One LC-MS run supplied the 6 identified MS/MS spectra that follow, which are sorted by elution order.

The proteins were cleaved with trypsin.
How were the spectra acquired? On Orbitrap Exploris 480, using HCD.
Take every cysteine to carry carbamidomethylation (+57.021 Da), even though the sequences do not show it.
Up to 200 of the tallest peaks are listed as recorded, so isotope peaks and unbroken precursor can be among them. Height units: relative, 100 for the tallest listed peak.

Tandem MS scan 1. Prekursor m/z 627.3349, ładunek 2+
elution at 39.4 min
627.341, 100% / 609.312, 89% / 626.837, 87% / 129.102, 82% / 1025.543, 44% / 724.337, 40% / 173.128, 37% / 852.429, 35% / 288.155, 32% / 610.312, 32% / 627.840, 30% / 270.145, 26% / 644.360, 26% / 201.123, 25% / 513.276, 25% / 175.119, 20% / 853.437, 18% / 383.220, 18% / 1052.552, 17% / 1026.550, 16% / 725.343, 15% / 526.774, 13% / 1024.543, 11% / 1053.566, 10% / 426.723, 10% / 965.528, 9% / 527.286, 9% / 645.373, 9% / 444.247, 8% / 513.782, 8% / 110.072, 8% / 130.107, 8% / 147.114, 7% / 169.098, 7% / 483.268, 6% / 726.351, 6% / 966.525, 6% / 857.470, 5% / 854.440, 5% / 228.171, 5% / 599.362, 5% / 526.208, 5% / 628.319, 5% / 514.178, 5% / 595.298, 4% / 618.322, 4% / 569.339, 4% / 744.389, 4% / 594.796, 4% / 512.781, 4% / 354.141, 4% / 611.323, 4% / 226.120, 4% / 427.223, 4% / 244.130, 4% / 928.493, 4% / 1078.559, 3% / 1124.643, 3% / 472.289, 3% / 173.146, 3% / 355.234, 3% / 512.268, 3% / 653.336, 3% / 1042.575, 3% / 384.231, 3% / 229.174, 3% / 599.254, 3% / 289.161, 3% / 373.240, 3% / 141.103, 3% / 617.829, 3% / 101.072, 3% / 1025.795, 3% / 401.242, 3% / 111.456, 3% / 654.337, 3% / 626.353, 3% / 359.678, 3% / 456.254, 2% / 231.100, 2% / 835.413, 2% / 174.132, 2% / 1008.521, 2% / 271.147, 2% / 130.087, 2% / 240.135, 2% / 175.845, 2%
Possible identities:
1. SLSIKDPEAHR as its M+1 isotope [confident]
Peak identities: y1 at 175.119, y3 at 383.220, y4 at 512.268, y5 at 609.312, y6 at 724.337, y7 at 852.429, y7++ at 426.723, y8 at 965.528, y8++ at 483.268, y9 at 1052.552, y9++ at 526.774, b2 at 201.123, b3 at 288.155, b4 at 401.242, b6 at 644.360, b10 at 1078.559, y7-NH3 at 835.413, b3-H2O at 270.145, a2 at 173.128, parent-H2O++ at 617.829, parent-NH3++ at 618.322, parent++ at 626.837, int KD at 244.130, int SIKD at 444.247, imm(H) at 110.072, a2 isotope at 174.132, b3-H2O isotope at 271.147, b3 isotope at 289.161, y7++ isotope at 427.223, y4 isotope at 513.276, y5 isotope at 610.312, parent++ isotope at 627.341, parent++ 2nd isotope at 627.840, y6 isotope at 725.343, y6 2nd isotope at 726.351, y7 isotope at 853.437, y7 2nd isotope at 854.440, y8 isotope at 966.525

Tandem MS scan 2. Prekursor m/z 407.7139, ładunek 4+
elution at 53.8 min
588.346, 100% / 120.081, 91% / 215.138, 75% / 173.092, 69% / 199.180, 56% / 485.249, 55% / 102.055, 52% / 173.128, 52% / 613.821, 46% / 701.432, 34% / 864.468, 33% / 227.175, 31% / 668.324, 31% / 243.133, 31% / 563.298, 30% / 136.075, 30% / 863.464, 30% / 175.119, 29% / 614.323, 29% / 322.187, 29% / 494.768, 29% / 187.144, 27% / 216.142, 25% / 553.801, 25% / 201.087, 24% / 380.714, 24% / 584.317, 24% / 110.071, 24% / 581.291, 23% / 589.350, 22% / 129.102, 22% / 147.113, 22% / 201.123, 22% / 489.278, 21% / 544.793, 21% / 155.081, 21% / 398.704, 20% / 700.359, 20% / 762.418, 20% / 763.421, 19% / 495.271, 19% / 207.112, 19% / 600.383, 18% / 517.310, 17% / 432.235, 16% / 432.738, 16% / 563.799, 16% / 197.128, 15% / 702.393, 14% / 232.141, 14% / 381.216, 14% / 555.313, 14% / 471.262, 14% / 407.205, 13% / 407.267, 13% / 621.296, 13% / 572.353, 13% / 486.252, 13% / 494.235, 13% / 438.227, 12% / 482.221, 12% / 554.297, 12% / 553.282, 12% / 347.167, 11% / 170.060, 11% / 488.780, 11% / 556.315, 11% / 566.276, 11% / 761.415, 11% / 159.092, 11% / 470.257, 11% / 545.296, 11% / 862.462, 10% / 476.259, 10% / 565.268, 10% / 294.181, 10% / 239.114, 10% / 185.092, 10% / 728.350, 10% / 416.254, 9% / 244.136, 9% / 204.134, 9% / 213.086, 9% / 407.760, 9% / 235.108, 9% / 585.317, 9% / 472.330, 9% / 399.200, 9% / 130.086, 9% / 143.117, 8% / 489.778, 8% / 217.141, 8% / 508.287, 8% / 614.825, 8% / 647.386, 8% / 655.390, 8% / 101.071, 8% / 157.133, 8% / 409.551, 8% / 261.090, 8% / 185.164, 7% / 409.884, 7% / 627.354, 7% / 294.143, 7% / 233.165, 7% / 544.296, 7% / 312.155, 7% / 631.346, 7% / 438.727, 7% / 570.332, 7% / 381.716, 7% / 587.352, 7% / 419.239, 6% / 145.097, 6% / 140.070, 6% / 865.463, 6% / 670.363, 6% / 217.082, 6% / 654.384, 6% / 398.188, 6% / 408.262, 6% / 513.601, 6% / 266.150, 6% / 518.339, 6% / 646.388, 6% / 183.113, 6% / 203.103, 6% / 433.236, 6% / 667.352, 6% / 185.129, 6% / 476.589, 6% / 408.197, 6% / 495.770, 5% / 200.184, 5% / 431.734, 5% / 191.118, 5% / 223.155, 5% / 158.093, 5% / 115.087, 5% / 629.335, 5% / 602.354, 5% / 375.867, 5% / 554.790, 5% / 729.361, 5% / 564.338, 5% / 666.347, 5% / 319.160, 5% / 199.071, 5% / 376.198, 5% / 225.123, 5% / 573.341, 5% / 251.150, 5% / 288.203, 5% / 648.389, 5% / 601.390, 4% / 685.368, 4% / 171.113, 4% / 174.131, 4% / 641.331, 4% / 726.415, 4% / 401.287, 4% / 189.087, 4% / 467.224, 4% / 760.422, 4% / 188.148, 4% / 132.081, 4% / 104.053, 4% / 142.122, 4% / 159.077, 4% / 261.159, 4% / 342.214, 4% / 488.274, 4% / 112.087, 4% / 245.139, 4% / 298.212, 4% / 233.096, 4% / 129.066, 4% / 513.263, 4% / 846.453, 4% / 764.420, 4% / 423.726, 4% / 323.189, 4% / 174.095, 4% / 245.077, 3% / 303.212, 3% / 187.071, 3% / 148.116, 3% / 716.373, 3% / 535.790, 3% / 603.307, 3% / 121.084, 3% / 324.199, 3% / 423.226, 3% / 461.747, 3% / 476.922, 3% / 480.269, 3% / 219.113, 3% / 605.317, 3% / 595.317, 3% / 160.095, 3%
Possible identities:
1. AESLTHLDQGRPFR as its M+1 isotope [confident]
Peak identities: y1 at 175.119, y2 at 322.187, y3 at 419.239, y6 at 760.422, y6++ at 380.714, y7++ at 438.227, y8++ at 494.768, y9++ at 563.298, y9+++ at 375.867, y10++ at 613.821, y10+++ at 409.551, y11++ at 670.363, y12+++ at 476.259, b2 at 201.087, y1-NH3 at 158.093, y9-NH3++ at 554.790, b6-H2O at 621.296, a2 at 173.092, int THLD at 467.224, int HLDQ at 494.235, imm(Q) at 101.071, imm(E) at 102.055, imm(H) at 110.071, imm(R-NH3) at 112.087, imm(F) at 120.081, imm(F) isotope at 121.084, a2 isotope at 174.095, y2 isotope at 323.189, y9+++ isotope at 376.198, y6++ isotope at 381.216, y6++ 2nd isotope at 381.716, y10+++ isotope at 409.884, y7++ isotope at 438.727, y12+++ isotope at 476.589, y12+++ 2nd isotope at 476.922, y8++ isotope at 495.271, y8++ 2nd isotope at 495.770, y9++ isotope at 563.799, y10++ isotope at 614.323, y10++ 2nd isotope at 614.825

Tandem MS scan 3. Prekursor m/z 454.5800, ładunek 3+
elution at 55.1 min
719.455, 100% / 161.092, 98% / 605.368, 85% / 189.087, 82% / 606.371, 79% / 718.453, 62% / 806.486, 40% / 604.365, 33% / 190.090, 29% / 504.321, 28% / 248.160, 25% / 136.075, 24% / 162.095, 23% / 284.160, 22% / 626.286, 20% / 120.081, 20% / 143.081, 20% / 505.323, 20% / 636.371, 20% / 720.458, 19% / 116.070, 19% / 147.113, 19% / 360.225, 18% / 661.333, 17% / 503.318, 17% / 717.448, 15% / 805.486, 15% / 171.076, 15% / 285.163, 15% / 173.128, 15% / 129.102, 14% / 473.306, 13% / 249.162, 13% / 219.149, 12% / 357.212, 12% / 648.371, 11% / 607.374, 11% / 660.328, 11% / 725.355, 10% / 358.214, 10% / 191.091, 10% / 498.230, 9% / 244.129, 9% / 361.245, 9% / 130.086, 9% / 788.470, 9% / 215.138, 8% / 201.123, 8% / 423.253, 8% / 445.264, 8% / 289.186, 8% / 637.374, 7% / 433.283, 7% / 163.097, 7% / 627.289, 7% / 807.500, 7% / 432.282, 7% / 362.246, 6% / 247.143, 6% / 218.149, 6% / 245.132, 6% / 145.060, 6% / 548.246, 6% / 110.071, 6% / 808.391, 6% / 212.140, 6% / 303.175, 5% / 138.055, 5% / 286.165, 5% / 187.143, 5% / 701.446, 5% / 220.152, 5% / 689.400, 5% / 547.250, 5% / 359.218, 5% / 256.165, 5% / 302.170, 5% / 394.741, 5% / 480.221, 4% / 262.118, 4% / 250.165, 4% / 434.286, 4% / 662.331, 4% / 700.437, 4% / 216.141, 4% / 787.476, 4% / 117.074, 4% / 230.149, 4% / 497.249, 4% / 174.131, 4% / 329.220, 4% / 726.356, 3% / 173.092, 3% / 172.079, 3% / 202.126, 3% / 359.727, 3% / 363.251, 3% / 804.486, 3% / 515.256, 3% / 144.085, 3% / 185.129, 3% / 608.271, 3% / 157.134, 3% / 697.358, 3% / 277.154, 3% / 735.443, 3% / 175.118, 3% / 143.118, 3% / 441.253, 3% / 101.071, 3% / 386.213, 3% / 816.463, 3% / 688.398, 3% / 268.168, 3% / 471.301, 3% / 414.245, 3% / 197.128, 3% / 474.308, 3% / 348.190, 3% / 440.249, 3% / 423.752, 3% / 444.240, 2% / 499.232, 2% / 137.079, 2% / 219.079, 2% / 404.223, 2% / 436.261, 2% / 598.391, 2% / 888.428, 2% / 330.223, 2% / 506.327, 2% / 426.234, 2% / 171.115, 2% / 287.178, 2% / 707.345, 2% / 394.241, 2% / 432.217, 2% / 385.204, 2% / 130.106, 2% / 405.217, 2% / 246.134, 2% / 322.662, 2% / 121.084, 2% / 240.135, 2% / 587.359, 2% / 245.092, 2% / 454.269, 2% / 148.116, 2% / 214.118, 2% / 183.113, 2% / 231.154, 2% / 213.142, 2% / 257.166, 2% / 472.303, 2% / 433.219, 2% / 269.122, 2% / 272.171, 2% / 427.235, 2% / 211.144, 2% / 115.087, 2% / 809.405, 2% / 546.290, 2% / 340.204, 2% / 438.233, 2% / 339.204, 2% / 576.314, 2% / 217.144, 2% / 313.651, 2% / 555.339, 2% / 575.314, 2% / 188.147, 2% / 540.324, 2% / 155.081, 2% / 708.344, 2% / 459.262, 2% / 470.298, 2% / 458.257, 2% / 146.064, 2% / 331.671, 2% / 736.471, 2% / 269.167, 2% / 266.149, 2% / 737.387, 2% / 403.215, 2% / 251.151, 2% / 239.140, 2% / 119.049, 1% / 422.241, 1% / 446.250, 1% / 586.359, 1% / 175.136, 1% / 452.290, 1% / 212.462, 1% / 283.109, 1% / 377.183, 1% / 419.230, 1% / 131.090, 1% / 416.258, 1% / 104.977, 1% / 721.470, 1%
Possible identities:
1. ERPDQVYLAAAK as its M+1 isotope [fairly confident]
Peak identities: y1 at 147.113, y2 at 218.149, y3 at 289.186, y4 at 360.225, y5 at 473.306, y6 at 636.371, y7 at 735.443, b4 at 498.230, b5 at 626.286, b5++ at 313.651, b6 at 725.355, b7 at 888.428, y1-H2O at 129.102, y1-NH3 at 130.086, y2-NH3 at 201.123, b2-NH3 at 269.122, b4-H2O at 480.221, b5-H2O at 608.271, b6-H2O at 707.345, a6 at 697.358, imm(Q) at 101.071, imm(Y) at 136.075, y1-H2O isotope at 130.106, y1-NH3 isotope at 131.090, imm(Y) isotope at 137.079, y1 isotope at 148.116, y5 isotope at 474.308, b4 isotope at 499.232, b5 isotope at 627.289, y6 isotope at 637.374, b6-H2O isotope at 708.344, b6 isotope at 726.356

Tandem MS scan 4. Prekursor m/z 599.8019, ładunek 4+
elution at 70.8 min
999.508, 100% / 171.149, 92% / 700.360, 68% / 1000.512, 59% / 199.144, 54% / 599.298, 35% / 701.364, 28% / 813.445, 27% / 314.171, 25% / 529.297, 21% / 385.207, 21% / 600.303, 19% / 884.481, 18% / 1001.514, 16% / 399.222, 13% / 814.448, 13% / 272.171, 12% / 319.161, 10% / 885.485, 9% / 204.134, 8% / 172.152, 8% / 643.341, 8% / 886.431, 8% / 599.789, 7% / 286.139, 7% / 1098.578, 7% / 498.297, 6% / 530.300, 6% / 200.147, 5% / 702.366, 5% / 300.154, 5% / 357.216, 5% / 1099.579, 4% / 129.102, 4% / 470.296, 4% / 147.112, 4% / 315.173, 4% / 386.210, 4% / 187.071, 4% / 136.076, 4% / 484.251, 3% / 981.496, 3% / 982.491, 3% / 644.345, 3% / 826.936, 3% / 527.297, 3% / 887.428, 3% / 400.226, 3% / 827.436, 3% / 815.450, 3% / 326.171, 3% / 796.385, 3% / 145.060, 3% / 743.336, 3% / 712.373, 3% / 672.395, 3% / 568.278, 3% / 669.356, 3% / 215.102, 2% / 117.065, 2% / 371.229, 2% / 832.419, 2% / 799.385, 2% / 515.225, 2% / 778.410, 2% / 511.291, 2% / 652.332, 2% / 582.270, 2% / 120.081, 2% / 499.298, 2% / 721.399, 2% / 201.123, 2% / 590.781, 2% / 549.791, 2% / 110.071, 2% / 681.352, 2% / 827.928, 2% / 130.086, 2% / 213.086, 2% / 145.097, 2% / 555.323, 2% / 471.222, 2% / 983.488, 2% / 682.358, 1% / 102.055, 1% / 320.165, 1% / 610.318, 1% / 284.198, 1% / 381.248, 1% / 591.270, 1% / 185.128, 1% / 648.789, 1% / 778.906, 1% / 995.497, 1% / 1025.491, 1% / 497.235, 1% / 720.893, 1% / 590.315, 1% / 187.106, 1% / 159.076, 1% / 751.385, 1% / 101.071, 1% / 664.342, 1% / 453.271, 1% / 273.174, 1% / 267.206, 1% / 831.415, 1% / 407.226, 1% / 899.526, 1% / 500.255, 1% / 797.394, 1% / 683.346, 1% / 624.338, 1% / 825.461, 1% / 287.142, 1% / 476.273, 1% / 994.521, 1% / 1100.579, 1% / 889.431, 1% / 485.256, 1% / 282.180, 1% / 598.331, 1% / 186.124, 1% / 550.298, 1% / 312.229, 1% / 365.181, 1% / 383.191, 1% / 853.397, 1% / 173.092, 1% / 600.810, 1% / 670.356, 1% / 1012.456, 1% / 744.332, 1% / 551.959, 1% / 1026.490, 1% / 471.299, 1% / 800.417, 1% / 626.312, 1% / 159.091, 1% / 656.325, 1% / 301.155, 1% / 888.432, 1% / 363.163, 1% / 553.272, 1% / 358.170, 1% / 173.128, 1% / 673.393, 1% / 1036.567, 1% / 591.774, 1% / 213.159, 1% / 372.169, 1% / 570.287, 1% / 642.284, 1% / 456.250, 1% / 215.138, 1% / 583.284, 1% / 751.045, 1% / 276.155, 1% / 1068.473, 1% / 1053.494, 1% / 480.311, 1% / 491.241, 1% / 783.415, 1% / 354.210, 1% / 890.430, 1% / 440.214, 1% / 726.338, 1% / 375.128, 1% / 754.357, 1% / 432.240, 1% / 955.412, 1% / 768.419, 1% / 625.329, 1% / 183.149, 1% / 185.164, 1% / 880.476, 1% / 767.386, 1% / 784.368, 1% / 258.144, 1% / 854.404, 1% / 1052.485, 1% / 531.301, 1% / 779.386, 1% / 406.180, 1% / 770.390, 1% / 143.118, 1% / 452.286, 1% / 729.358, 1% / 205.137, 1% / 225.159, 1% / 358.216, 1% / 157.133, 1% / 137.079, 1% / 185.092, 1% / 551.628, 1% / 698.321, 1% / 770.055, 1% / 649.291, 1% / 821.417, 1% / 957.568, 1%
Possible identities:
1. SGPDRETPDLQYHVQPVSLEK as its M+1 isotope [fairly confident]
Peak identities: y1 at 147.112, y2 at 276.155, y4 at 476.273, y6 at 672.395, y8 at 899.526, y9 at 1036.567, y11++ at 664.342, y12++ at 720.893, y13++ at 778.410, y14++ at 826.936, y14+++ at 551.628, y19+++ at 751.045, y20+++ at 770.055, b2 at 145.060, b6 at 642.284, b7 at 743.336, b7++ at 372.169, b9 at 955.412, y1-H2O at 129.102, y1-NH3 at 130.086, y2-H2O at 258.144, y3-H2O at 371.229, y7-NH3 at 783.415, y12-NH3++ at 712.373, b7-H2O++ at 363.163, b15-H2O++ at 853.397, a2 at 117.065, imm(Q) at 101.071, imm(E) at 102.055, imm(H) at 110.071, imm(Y) at 136.076, imm(Y) isotope at 137.079, y14+++ isotope at 551.959, y6 isotope at 673.393, y12++ isotope at 721.399, y19+++ isotope at 751.385, y20+++ isotope at 770.390, y13++ isotope at 778.906, y14++ isotope at 827.436

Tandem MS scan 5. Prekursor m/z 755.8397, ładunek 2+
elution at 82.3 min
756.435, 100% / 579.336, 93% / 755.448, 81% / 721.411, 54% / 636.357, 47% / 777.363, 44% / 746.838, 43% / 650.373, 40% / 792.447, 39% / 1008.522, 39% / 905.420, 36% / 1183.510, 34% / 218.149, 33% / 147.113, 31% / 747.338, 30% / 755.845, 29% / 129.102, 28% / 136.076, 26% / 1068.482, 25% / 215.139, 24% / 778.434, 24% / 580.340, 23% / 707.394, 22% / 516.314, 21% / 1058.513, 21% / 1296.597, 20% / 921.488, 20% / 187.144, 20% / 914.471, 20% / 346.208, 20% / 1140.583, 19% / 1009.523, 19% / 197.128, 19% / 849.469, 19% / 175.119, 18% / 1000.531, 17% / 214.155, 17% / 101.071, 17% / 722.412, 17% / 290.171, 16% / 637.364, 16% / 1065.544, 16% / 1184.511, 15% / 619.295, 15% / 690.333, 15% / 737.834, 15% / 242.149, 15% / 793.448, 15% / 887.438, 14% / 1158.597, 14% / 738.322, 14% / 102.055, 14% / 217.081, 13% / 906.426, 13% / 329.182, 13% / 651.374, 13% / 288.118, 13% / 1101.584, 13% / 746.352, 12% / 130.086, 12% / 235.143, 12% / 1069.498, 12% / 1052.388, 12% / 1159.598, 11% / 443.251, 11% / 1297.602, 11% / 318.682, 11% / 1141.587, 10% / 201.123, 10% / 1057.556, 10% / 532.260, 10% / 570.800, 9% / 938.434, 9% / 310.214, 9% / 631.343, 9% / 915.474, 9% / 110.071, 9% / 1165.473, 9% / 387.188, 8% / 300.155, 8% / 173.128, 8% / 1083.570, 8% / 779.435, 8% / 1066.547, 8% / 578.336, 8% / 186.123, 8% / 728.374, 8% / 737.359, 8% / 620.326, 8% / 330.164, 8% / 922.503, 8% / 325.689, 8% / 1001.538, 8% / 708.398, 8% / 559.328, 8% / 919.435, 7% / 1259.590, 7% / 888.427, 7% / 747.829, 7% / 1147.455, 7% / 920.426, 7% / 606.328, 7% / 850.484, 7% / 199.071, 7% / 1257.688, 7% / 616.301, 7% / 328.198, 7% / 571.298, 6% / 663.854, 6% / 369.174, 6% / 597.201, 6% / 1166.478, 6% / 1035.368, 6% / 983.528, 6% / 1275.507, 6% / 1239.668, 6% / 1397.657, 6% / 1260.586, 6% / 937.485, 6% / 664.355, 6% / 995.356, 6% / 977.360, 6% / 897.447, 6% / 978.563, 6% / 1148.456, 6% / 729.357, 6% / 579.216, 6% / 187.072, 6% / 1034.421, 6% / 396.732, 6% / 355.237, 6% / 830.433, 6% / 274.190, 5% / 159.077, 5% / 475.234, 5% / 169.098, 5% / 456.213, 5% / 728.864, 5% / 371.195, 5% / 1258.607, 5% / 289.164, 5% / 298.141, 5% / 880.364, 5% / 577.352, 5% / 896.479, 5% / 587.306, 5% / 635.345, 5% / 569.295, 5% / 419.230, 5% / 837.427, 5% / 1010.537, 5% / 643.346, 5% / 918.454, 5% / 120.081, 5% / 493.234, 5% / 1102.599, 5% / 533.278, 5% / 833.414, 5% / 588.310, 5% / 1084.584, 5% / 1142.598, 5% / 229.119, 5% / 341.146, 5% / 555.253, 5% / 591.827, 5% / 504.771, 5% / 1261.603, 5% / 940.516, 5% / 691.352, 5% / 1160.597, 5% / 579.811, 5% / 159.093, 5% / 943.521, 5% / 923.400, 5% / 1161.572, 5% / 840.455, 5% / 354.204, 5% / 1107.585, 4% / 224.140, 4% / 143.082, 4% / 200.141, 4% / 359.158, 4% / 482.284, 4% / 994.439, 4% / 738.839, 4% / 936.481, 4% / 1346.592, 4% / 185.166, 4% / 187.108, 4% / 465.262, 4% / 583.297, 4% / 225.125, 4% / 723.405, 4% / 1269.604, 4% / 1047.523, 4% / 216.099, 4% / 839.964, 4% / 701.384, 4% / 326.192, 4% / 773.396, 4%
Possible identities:
1. QLESDPWDGIQAK plus an aluminium ion in place of three protons (+23.958 Da), site not determined [fairly confident]
Peak identities: y1 at 147.113, y2 at 218.149, y3 at 346.208, y5 at 516.314, y6 at 631.343, y8 at 914.471, b2 at 242.149, b3 at 371.195, b9 at 1052.388, b10 at 1165.473, y1-H2O at 129.102, y1-NH3 at 130.086, y2-H2O at 200.141, y2-NH3 at 201.123, y3-H2O at 328.198, y3-NH3 at 329.182, y8-NH3 at 897.447, b2-H2O at 224.140, b2-NH3 at 225.125, b8-H2O at 977.360, b9-NH3 at 1035.368, b10-H2O at 1147.455, a1 at 101.071, a2 at 214.155, parent-H2O++ at 746.838, parent++ at 755.845, int LES at 330.164, imm(E) at 102.055, imm(W) at 159.093, parent-H2O++ isotope at 747.338, y8 isotope at 915.474, b10-H2O isotope at 1148.456, b10 isotope at 1166.478

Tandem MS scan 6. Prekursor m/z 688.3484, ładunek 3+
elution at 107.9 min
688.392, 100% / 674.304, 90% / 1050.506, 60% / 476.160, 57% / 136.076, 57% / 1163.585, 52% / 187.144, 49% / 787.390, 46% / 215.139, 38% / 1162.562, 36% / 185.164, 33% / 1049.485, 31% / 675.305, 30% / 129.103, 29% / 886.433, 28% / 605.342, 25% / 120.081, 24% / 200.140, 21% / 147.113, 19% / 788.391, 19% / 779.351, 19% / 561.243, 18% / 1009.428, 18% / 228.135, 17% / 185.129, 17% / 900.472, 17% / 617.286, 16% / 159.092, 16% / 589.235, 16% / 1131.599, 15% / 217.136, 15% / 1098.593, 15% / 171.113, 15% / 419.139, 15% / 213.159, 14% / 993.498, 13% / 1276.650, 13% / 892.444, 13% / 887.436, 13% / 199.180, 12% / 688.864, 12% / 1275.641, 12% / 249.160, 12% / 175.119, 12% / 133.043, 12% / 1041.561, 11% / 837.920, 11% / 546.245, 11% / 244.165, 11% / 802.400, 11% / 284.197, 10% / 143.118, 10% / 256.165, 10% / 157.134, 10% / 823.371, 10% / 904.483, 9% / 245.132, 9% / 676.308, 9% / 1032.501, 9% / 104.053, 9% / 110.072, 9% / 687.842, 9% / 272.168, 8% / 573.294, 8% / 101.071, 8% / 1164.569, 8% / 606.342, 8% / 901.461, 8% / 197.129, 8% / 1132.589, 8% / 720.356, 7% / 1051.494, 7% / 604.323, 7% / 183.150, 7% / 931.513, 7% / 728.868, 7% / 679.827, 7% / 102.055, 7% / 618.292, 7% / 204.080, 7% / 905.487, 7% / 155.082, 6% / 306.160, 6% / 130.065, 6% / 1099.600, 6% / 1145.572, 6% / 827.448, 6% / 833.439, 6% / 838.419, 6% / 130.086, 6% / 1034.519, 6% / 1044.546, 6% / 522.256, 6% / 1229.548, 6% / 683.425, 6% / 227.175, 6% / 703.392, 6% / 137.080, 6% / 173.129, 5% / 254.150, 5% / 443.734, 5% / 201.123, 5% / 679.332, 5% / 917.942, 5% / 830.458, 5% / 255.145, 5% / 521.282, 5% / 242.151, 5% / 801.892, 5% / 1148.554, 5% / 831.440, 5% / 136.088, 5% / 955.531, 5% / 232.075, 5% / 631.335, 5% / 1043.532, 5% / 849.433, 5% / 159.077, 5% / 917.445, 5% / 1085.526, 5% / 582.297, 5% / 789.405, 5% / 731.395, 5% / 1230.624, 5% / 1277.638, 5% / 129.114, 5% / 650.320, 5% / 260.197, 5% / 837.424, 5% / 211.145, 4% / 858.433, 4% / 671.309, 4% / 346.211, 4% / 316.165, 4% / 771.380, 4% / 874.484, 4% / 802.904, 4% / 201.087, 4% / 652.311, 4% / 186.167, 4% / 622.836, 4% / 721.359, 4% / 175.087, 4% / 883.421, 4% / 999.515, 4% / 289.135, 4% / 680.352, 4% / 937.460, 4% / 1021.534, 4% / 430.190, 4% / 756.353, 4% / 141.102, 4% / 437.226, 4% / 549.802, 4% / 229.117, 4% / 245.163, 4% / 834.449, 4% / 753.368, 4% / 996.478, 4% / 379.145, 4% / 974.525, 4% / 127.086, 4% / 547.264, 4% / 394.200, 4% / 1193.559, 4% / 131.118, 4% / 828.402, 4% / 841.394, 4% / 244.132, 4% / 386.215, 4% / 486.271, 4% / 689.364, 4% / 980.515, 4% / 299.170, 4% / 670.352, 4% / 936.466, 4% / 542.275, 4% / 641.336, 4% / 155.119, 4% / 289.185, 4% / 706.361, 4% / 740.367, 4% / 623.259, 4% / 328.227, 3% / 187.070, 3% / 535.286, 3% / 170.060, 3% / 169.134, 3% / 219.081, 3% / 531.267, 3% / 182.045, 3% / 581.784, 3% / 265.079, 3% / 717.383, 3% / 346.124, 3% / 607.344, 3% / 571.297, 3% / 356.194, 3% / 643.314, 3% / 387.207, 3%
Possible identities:
1. KIDADIDDYLILGACNPR as its M+1 isotope [fairly confident]
Peak identities: y1 at 175.119, y2 at 272.168, y3 at 386.215, y4 at 546.245, y5 at 617.286, y6 at 674.304, y7 at 787.390, y7++ at 394.200, y8 at 900.472, b7 at 771.380, b9 at 1049.485, b10 at 1162.562, b10++ at 581.784, b11 at 1275.641, y2-NH3 at 255.145, int LGA at 242.151, int ILG at 284.197, imm(R) at 129.114, imm(C(cam)) at 133.043, imm(Y) at 136.076, imm(Y) isotope at 137.080, y5 isotope at 618.292, y6 isotope at 675.305, y6 2nd isotope at 676.308, y7 isotope at 788.391, b11 isotope at 1276.650